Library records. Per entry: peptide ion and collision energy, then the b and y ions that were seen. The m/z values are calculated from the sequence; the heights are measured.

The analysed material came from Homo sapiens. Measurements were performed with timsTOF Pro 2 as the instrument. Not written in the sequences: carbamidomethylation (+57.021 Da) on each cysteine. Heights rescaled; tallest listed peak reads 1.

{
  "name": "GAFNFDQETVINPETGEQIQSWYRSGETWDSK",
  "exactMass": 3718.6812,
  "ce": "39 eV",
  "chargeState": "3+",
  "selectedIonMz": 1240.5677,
  "data": [[390.177,0.337,"b4"],[535.251,0.673,"y4"],[537.246,0.775,"b5"],[652.273,0.653,"b6"],[751.339,0.653,"y12++"],[815.368,1.000,"y13++"],[1109.490,0.663,"b10"],[1192.543,0.959,"y20++"],[1249.565,0.623,"y21++"],[1306.107,0.735,"y22++"],[1336.617,0.235,"b12"],[1355.641,0.510,"y23++"],[1534.715,0.765,"y26++"]]
}

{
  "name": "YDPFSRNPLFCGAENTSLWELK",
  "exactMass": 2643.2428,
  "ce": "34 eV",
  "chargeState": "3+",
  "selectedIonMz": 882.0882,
  "data": [[389.239,0.327,"y3"],[545.769,0.813,"b9++"],[560.288,0.573,"y9++"],[575.319,0.493,"y4"],[619.304,0.247,"b10++"],[688.403,0.253,"y5"],[727.830,0.720,"b12++"],[763.348,0.813,"b13++"],[775.435,0.187,"y6"],[827.870,0.507,"b14++"],[876.483,0.586,"y7"],[880.395,0.213,"b7"],[882.935,0.100,"y15++"],[884.891,0.507,"b15++"],[935.415,1.000,"b16++"],[978.931,0.453,"b17++"],[990.525,0.333,"y8"],[1035.473,0.553,"b18++"],[1090.532,0.687,"b9"],[1119.568,0.547,"y9"],[1128.513,0.067,"b19++"],[1183.583,0.580,"y20++"],[1190.605,0.380,"y10"],[1193.034,0.347,"b20++"],[1237.600,0.693,"b10"],[1247.627,0.320,"y11"],[1407.657,0.313,"y12"]]
}

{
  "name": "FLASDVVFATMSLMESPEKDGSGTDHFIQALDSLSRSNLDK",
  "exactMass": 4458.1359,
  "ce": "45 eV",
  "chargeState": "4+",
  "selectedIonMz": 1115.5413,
  "data": [[332.197,0.241,"b3"],[534.256,0.586,"b5"],[633.324,0.676,"b6"],[732.393,0.869,"b7"],[732.400,0.538,"y6"],[879.461,0.186,"b8"],[950.498,0.642,"b9"],[980.000,1.000,"y17++"],[1019.548,0.386,"y9"],[1131.062,0.193,"y21++"],[1134.575,0.317,"y10"],[1188.575,0.814,"y22++"]]
}

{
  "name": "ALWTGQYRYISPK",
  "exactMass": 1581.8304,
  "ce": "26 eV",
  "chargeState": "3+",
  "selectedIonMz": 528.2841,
  "data": [[529.277,1.000,"b5"],[556.298,0.904,"y9++"],[606.822,0.637,"y10++"],[699.862,0.778,"y11++"],[1054.568,0.415,"y8"]]
}

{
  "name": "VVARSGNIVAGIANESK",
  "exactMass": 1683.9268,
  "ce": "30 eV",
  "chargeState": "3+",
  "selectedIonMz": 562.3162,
  "data": [[199.144,0.149,"b2"],[234.145,0.175,"y2"],[331.179,0.234,"y6++"],[342.693,0.139,"b7++"],[363.187,0.217,"y3"],[395.209,0.143,"y8++"],[399.235,0.204,"b8++"],[426.282,0.084,"b4"],[448.769,0.086,"b9++"],[477.230,0.152,"y4"],[484.288,0.014,"b10++"],[548.267,0.366,"y5"],[570.336,0.086,"b6"],[661.352,0.158,"y6"],[684.379,0.676,"b7"],[708.384,0.175,"y14++"],[718.373,0.659,"y7"],[743.902,0.166,"y15++"],[789.410,1.000,"y8"],[793.436,0.095,"y16++"],[797.463,0.510,"b8"],[888.479,0.089,"y9"],[896.531,0.116,"b9"],[967.568,0.029,"b10"],[1024.590,0.077,"b11"]]
}

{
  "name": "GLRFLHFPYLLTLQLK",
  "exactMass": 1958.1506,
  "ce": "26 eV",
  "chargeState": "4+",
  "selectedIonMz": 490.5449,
  "data": [[362.716,0.455,"b6++"],[388.255,0.540,"y3"],[436.250,0.307,"b7++"],[484.777,0.631,"b8++"],[501.340,0.443,"y4"],[566.309,0.523,"b9++"],[602.387,0.710,"y5"],[622.851,0.597,"b10++"],[715.471,0.256,"y6"],[724.425,1.000,"b6"],[871.494,0.568,"b7"],[1244.694,0.375,"b10"]]
}

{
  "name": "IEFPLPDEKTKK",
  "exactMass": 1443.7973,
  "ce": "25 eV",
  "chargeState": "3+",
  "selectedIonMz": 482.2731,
  "data": [[528.308,1.000,"y9++"],[601.843,0.970,"y10++"],[666.364,0.716,"y11++"],[845.473,0.679,"y7"],[958.557,0.746,"y8"],[1055.609,0.306,"y9"],[1069.556,0.381,"b9"]]
}

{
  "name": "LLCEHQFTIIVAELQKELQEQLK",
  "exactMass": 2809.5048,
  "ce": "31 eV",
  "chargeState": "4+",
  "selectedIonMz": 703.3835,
  "data": [[515.245,0.908,"b8++"],[571.787,0.724,"b9++"],[628.329,0.454,"b10++"],[628.864,0.558,"y10++"],[653.308,0.497,"b5"],[693.385,0.779,"y11++"],[728.904,0.816,"y12++"],[778.438,0.528,"y13++"],[781.366,0.276,"b6"],[834.980,0.785,"y14++"],[887.483,0.288,"y7"],[891.522,1.000,"y15++"],[928.435,0.307,"b7"],[942.046,0.675,"y16++"],[1015.580,0.368,"y8"],[1027.043,0.718,"b17++"],[1029.482,0.583,"b8"],[1142.566,0.564,"b9"],[1143.637,0.301,"y9"],[1255.650,0.055,"b10"]]
}